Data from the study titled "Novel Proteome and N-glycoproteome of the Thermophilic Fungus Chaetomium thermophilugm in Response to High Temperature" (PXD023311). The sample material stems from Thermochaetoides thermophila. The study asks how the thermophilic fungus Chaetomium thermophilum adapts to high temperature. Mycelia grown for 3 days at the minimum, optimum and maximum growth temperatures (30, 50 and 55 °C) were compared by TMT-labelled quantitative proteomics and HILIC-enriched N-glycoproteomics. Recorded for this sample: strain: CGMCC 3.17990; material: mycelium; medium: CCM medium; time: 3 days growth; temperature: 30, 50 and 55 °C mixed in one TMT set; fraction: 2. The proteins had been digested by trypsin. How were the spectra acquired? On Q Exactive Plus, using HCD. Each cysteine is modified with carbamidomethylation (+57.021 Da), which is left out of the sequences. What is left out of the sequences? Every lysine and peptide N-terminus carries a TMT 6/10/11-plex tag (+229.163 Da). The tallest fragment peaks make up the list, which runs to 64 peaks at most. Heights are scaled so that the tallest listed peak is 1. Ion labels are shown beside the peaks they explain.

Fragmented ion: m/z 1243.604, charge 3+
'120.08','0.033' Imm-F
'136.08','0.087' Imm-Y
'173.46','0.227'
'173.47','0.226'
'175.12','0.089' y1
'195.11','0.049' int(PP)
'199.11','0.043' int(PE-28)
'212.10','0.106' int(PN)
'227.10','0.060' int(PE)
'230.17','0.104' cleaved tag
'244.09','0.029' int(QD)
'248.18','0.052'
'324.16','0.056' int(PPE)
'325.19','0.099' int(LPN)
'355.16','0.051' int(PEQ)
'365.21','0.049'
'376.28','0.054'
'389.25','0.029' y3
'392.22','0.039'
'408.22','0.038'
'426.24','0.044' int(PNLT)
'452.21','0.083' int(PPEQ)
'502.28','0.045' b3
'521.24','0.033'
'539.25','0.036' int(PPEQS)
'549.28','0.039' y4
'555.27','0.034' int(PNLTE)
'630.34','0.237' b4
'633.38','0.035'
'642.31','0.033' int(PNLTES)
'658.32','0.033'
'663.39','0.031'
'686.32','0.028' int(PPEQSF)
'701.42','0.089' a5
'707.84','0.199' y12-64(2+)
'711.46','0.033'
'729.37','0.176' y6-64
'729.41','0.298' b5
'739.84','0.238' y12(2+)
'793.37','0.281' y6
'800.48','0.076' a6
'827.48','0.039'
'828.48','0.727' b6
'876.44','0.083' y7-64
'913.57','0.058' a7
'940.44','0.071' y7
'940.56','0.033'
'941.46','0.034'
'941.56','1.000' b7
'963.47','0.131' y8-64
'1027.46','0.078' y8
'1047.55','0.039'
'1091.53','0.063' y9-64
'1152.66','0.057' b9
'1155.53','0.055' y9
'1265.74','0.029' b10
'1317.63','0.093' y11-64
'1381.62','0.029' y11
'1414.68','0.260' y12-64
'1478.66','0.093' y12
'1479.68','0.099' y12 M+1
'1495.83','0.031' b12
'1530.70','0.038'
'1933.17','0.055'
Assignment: GNTQVVLPNLTESYSSSQDPPEQSFPM(ox)CTIR via the M+1 peak
Confidence: very high
Modifications: oxidation on M27
Calculated mass: 3726.7708 Da
Explained intensity: 84%
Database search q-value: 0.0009
Neutral mass: 3727.790 Da (M+1 peak)
Stretches of unproven order: G1-T3, P8-N9, T11-E12, S13-D19, P21-E22, P26-M27, T29-I30